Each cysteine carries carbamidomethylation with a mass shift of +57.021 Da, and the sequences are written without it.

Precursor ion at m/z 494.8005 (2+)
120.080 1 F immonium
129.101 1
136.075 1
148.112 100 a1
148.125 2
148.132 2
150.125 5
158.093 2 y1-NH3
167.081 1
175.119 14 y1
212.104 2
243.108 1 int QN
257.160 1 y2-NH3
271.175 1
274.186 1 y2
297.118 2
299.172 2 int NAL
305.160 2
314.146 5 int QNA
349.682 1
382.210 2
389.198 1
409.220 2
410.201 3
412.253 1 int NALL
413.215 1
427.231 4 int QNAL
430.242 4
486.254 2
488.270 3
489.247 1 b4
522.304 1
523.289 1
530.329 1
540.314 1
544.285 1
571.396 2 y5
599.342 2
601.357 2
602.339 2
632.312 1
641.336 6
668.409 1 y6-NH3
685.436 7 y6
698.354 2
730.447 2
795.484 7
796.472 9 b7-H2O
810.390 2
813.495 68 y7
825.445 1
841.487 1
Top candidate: (me2)-FQNALLVR
Conf.: doubtful, 35%
Other possibilities: (me2)-FQNALIVR - doubtful, 35%; (me2)-FQNAILVR - doubtful, 20%

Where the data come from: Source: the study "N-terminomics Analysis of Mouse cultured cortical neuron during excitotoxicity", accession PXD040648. This sample is of Mus musculus origin. Enzyme used for proteolysis: trypsin. The mass spectrometer used was LTQ Orbitrap, with HCD as the fragmentation method.